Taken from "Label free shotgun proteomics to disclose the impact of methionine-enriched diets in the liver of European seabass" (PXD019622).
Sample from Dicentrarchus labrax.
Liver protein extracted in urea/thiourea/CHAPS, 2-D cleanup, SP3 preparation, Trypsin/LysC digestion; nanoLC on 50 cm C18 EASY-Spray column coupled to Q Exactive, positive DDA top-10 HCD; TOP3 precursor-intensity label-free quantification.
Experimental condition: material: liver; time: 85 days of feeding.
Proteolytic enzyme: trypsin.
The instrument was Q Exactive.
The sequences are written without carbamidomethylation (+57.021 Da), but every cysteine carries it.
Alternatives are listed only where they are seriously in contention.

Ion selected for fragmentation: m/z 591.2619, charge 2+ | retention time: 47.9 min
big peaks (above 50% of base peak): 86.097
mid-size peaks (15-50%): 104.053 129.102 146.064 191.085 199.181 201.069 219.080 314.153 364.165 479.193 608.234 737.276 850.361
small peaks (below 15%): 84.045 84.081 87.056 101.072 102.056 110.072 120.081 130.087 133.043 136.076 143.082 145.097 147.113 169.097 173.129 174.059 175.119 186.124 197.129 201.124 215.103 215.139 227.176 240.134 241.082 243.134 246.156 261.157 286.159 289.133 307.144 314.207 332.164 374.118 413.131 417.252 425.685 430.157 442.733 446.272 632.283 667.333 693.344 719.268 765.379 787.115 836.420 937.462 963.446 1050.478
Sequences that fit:
1. MSLIEEDGCK [99%]
Monoisotopic mass: 1180.5104 Da
Precursor error: -1.0 ppm
Matched intensity: 85%
Cleavages seen: 9 of 9
Source protein: Alpha-1,4 glucan phosphorylase (pygl, A0A8C4IMS3)
Species: Dicentrarchus labrax
Precursor neutral mass: 1180.509 Da
Fragment assignments: immonium E-H2O 84.05 | immonium K-NH3 84.08 | immonium L/I 86.10 | immonium E 102.06 | immonium M 104.05 | y1-H2O 129.10 | y1-NH3 130.09 | immonium C(cam) 133.04 | y1 147.11 | int SL-CO 173.13 | a2 191.09 | int LI-CO 199.18 | b2-H2O 201.07 | int SL 201.12 | int IE-CO 215.14 | b2 219.08 | int LI 227.18 | int IE 243.13 | y2-H2O 289.13 | y2 307.14 | b3-H2O 314.15 | int SLI 314.21 | b3 332.16 | y3 364.17 | int EED 374.12 | y7++ 425.69 | y4 479.19 | y5 608.23 | y6-H2O 719.27 | y6 737.28 | y7 850.36 | y8 963.45 | y9 1050.48